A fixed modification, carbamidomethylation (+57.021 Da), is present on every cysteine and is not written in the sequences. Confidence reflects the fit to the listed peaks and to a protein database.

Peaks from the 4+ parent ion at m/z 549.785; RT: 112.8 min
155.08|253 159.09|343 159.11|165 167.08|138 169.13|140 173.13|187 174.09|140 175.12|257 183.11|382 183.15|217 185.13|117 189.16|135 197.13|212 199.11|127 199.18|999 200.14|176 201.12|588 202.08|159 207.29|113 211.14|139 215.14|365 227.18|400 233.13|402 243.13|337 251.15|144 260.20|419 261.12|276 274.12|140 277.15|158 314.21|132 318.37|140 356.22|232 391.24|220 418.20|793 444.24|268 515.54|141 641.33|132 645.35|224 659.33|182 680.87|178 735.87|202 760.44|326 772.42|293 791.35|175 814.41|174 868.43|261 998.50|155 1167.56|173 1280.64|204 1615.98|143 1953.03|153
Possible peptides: {"LLEVNSPYLEEHLMHMIK": 0.99}
Mods: none
Formula: C99H158N24O28S2
Theoretical neutral mass: 2195.1119 Da
Explained intensity: 26%
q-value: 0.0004
Protein match: Nuclear pore complex protein Nup155 (nup155, A0A8C4EXC7)
Position in protein: 1035-1052
Organism: Dicentrarchus labrax
Residues the ladder does not order: V4-N5, S6-Y8, E10-H12, M14-H15, I17-K18
Peak assignments:
| m/z | ion |
|---|---|
| 199.18 | a2 |
| 227.18 | b2 |
| 260.20 | y2 |
| 356.22 | b3 |
| 391.24 | y3 |
| 659.33 | y5 |
| 772.42 | y6 |
| 814.41 | y13(2+) |
| 1167.56 | y9 |
| 1280.64 | y10 |

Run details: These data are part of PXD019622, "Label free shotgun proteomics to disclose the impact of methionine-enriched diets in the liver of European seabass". The origin of the sample is Dicentrarchus labrax. The sample: material: liver; time: 85 days of feeding. The proteins had been digested by trypsin. Run on Q Exactive.